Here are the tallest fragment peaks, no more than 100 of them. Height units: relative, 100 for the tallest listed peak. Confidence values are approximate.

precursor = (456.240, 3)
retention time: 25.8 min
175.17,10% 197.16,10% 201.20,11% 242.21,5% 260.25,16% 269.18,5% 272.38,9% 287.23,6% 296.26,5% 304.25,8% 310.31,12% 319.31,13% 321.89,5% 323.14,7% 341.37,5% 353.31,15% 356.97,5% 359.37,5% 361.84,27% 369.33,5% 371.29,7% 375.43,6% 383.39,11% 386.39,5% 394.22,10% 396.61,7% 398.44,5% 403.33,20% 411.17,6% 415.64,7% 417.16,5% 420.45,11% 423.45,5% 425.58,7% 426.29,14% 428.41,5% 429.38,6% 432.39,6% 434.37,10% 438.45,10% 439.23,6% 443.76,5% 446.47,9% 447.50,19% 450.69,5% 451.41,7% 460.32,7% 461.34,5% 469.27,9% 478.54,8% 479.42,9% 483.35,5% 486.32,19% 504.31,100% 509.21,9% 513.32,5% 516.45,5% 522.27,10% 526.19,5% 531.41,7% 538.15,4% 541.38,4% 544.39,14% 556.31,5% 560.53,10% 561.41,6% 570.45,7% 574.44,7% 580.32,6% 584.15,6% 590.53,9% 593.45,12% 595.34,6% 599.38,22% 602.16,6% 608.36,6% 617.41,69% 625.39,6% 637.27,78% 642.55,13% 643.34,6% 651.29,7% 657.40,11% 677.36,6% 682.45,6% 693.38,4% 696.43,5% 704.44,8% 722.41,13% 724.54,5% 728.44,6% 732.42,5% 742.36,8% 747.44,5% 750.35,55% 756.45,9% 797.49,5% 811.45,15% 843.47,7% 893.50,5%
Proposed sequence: AGH[+57.0215]AQDIITVER 45%; or [+57.0215]-AGHAQDIITVER 25%; or none of these 30%
The fragments leave the site open.
Measured neutral mass: 1365.698 Da
Labelled peaks for the first candidate:
* 175.17 = y1
* 304.25 = y2
* 403.33 = y3
* 504.31 = y4
* 617.41 = y5
* 323.14 = b3
* 394.22 = b4
* 522.27 = b5
* 637.27 = b6
* 319.31 = b6²⁺
* 750.35 = b7
* 486.32 = y4-H2O
* 599.38 = y5-H2O
* 310.31 = b6-H2O²⁺

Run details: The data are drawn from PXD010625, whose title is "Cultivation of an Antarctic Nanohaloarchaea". Recorded for this sample: run type: fraction series; organism: Candidatus Nanohaloarchaeum antarcticus with Halorubrum lacusprofundi (enrichment co-culture); material: cells (whole cell protein extract); extract: SDS-PAGE gel slice, in-gel trypsin digest; fraction: gel slice below 52 kDa. Protease: trypsin. Instrument | Orbitrap Fusion Lumos. Fragment m/z values are accurate only to about 0.5.